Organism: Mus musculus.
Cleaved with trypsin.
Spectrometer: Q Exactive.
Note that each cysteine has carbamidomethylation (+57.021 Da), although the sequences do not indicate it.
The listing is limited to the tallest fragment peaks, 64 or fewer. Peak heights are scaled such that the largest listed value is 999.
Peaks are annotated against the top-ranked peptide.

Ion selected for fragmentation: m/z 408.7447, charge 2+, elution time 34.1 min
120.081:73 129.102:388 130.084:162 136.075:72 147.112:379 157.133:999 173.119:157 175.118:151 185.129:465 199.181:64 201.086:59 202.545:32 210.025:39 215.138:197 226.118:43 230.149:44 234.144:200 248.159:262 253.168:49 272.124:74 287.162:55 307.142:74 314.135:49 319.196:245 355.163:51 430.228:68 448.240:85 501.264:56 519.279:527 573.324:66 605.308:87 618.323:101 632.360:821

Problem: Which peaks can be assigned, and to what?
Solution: 157.133 [a2] | 632.360 [y6] | 519.279 [y5] | 185.129 [b2] | 129.102 [y1-H2O] | 147.112 [y1] | 248.159 [y2] | 319.196 [y3] | 130.084 [y1-NH3] | 448.240 [y4] | 272.124 [internal AEA] | 430.228 [y4-H2O] | 201.086 [internal AE] | 501.264 [y5-H2O] | 230.149 [y2-H2O]

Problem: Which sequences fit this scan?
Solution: {"ALIAEATK": "confident, 99%"}